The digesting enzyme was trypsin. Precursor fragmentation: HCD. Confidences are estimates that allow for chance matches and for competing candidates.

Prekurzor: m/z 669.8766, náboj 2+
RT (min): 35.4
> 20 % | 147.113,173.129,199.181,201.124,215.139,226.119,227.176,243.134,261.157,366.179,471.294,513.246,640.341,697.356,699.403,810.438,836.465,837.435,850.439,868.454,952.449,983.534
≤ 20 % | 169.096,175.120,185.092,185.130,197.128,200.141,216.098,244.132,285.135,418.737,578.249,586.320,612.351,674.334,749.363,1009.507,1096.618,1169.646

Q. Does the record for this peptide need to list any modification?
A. No modifications to list.

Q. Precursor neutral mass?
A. By the relation M = (m/z − 1.00728) × 2, M is 1337.739 Da.

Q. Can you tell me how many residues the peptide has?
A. The peptide is 11 residues long.

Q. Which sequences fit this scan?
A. ELLFHLDPLNK (0.99)

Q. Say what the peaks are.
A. 147.113 is y1, 199.181 is LL-CO internal, 215.139 is a2, 227.176 is LL internal, 243.134 is b2, 244.132 is y2-NH3, 261.157 is y2, 285.135 is FH internal, 366.179 is HLD internal, 418.737 is y7²⁺, 471.294 is y4, 513.246 is FHLD internal, 586.320 is y5, 612.351 is a5, 640.341 is b5, 699.403 is y6, 836.465 is y7, 850.439 is b7-H2O, 868.454 is b7, 983.534 is y8, 1096.618 is y9

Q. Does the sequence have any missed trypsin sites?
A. Count: 0.

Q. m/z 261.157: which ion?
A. m/z 261.157 is identified as y2, representing the last 2 residues (NK), charge 1+.

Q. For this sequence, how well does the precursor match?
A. Theoretical m/z 669.8744; mass error +3.2 ppm.

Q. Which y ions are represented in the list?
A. y1, y2, y4, y5, y6, y7, y8 and y9.